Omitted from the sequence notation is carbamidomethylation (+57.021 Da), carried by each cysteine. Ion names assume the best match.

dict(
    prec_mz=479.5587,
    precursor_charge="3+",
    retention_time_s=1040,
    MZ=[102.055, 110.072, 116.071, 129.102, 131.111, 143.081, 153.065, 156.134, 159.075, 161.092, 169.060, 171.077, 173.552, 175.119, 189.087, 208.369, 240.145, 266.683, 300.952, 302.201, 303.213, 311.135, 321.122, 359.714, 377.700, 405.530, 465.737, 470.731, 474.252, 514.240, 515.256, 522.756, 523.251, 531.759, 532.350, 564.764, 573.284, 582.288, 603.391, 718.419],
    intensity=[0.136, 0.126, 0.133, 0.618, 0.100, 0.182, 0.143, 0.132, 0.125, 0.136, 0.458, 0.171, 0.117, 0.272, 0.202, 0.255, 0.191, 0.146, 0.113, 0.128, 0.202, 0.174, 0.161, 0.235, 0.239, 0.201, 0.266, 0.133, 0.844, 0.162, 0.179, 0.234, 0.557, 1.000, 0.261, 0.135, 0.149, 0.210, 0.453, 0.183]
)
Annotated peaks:
y2 +RK	303.213
y4 +TK	532.350
y4(2+)	266.683
y5 +A	603.391
y5(2+)	302.201
y6 +D	718.419
y6(2+)	359.714
y8(2+) +ND	474.252
y9(2+) +D	531.759
y10(2+) +T	582.288
y1-18	129.102
y8-17(2+)	465.737
y9-18(2+)	522.756
y9-17(2+)	523.251
y10-18(2+)	573.284
b2-18	169.060
a1	102.055
a2	159.075
ST-28 internal	161.092
ST-18 internal	171.077
ST internal	189.087
Call: EGSTDNDDATKRK
Conf.: very strong
Close rivals: nothing close
Mods: none
Chemical formula: C55H93N19O26
Calculated monoisotopic mass: 1435.6539 Da
Backbone bonds with an ion: 7 of 12
Species: Homo sapiens
Neutral mass: 1435.654 Da
Order not shown by the fragments: E1-S3, N6-D7, T10-K11, R12-K13

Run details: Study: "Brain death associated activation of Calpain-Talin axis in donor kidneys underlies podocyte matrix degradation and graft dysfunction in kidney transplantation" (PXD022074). The sample comes from Homo sapiens. Sample details: run type: fraction series; material: kidney cortex biopsy, pooled; fraction: gel slice 05. For digestion, trypsin was used. Instrument for these spectra: Q Exactive HF.